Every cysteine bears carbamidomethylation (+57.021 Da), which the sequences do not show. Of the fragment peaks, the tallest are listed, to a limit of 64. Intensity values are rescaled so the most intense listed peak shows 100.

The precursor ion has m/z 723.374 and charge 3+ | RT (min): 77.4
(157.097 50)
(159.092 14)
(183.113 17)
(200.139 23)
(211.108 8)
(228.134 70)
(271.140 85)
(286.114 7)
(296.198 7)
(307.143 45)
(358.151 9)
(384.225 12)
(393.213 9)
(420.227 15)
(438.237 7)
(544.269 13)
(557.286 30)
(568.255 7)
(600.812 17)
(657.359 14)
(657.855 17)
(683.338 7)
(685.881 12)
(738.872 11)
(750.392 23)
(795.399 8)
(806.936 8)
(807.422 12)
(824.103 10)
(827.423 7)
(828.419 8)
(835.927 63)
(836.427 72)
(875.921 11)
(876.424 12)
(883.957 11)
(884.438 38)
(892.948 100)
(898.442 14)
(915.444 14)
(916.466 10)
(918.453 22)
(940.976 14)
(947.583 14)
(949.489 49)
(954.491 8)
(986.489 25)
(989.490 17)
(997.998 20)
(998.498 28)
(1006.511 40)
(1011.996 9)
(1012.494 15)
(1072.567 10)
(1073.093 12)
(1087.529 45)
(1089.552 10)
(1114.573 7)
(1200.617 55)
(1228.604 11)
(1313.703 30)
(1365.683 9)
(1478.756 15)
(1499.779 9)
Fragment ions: 157.10 b1; 159.09 imm. W; 200.14 internal-NL-CO; 228.13 internal-NL; 271.14 b2; 286.11 internal-NGN; 307.14 y2; 358.15 internal-GNW; 384.23 b3; 420.23 y3; 544.27 y9^2; 557.29 y4; 600.81 y10^2; 657.36 y11^2; 750.39 y12^2; 807.42 y13^2; 828.42 y6; 835.93 y14^2; 836.43 y14^2 iso1; 884.44 y15-NH3^2; 892.95 y15^2; 915.44 y7; 940.98 y16-NH3^2; 949.49 y16^2; 986.49 y8; 998.00 y17-NH3^2; 998.50 y17-NH3^2 iso1; 1006.51 y17^2; 1087.53 y9; 1200.62 y10; 1313.70 y11; 1499.78 y12
Interpretation: [Carbamyl]-LNLNGNWLLTASRDHLCK
P(correct): 99%
Intensity explained: 75%; Bonds covered: 15 of 17; Precursor neutral mass: 2167.100 Da; Stretches of unproven order: R13-D14, C17-K18

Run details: The sample was obtained from Homo sapiens. Experimental condition: strain: U2OS; treatment: untreated; time: 0 h; extract: His10-SUMO-2 conjugate purification (denaturing). Digestion protease: trypsin. Fragmentation technique: HCD.